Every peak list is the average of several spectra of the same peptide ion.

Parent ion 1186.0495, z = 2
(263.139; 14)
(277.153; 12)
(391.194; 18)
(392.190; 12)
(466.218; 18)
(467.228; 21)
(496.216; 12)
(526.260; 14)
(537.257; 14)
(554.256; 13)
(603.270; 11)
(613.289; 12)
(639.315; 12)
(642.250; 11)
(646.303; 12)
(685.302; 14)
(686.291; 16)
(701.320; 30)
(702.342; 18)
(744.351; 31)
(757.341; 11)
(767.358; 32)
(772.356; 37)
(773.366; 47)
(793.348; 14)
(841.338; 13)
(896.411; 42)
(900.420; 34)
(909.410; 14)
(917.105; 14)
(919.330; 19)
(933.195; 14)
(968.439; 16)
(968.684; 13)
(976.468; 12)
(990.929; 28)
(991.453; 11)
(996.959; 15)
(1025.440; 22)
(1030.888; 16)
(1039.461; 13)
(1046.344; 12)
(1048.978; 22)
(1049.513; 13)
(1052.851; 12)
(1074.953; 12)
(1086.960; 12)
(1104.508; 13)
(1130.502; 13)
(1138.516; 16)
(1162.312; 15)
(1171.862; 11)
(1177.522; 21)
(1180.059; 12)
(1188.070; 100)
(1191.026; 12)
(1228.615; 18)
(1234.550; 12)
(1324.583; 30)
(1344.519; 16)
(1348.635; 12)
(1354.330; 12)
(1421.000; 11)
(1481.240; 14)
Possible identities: {"LYNYFAQFGEIEEGPFGFDK": 0.99}
Theoretical neutral mass: 2370.0845 Da
Bonds covered: 14 of 19
Order taken from the database: L1-Y2, G14-P15, G17-K20
Fragment assignments:
466.218,y4
613.289,y5
767.358,y7
896.411,y8
1025.440,y9
1138.516,y10
1324.583,y12
909.410,y16^2
990.929,y17^2
277.153,b2
391.194,b3
554.256,b4
701.320,b5
772.356,b6
900.420,b7
1104.508,b9
1039.461,y18-NH3^2
526.260,a4
744.351,a6
1177.522,prec-NH3^2
496.216,int. NYFA

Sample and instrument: The sample derives from Zea mays. Spectra were acquired by CID fragmentation.